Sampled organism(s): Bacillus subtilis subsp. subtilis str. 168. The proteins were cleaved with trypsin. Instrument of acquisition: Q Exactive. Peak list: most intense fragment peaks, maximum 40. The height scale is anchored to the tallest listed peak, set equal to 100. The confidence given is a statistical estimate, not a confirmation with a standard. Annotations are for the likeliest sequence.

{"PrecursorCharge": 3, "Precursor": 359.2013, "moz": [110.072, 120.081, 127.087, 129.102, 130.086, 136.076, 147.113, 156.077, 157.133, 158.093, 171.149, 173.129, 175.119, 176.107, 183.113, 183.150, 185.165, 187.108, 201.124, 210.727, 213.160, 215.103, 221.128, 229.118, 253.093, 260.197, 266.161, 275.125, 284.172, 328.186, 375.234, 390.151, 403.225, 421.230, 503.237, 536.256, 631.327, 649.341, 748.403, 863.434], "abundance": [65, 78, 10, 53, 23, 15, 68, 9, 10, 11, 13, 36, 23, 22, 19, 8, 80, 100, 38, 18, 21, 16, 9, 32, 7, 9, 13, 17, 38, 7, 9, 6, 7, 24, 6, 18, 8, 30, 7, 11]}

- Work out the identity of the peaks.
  {"imm(H)": 110.07, "y1-H2O": 129.10, "y1-NH3": 130.09, "y1": 147.11, "a2": 185.17, "int DV-CO": 187.11, "int LD-CO": 201.12, "b2": 213.16, "int DV": 215.10, "int LD": 229.12, "int DH": 253.09, "y2-H2O": 266.16, "int HH": 275.13, "y2": 284.17, "b3": 328.19, "int DHH": 390.15, "y3": 421.23, "int LDHH": 503.24, "y4": 536.26, "y5-H2O": 631.33, "y5": 649.34, "y6": 748.40, "y7": 863.43}

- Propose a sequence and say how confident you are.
  VLDVLDHHK, probability 99%

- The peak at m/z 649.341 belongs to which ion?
  m/z 649.341 is y5: the last 5 residues (LDHHK), charge 1+.

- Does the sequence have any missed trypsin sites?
  Count: 0.

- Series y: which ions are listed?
  y1, y2, y3, y4, y5, y6 and y7.

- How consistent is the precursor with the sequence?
  The calculated m/z comes out at 359.2013, for an error of -0.1 ppm.